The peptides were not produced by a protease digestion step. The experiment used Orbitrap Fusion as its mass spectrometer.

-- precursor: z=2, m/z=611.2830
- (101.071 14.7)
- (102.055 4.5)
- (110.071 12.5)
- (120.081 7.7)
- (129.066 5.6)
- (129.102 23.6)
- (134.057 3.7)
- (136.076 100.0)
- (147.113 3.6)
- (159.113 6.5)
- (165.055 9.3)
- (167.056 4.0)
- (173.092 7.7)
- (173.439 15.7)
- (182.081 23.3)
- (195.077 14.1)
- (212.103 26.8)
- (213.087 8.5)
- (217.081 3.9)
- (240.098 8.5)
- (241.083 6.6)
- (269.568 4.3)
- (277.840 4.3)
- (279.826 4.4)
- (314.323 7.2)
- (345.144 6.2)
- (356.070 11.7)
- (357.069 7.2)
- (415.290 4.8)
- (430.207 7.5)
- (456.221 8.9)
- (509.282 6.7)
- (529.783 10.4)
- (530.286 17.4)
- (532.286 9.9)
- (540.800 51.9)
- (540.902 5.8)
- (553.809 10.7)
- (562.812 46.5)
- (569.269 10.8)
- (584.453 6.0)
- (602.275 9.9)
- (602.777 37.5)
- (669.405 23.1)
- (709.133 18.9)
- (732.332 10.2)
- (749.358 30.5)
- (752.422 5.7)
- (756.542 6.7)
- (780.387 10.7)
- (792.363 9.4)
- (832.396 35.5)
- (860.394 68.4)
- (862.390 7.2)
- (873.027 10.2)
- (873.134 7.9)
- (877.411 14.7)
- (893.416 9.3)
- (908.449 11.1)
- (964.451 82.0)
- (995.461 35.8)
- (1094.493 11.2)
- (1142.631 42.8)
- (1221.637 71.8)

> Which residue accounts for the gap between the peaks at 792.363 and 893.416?
A difference of 101.053 is observed; it matches threonine (T), residue mass 101.048.

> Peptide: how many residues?
The peptide has 9 residues.

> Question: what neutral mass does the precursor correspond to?
1220.551 Da. Working: subtract the proton mass 1.00728 from the m/z, then multiply by 2.

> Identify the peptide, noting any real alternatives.
QEATRYQYY (0.99)

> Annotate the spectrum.
101.071 is a1, 102.055 is immonium E, 136.076 is immonium Y, 182.081 is y1, 240.098 is b2-H2O, 241.083 is b2-NH3, 345.144 is y2, 430.207 is b7-H2O++, 569.269 is b5-NH3, 602.275 is prec-H2O++, 732.332 is b6-NH3, 749.358 is b6, 792.363 is y5, 860.394 is b7-NH3, 877.411 is b7, 893.416 is y6, 964.451 is y7

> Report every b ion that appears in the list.
b6 and b7.

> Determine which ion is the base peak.
At m/z 136.076: immonium Y, corresponding to the immonium ion of tyrosine.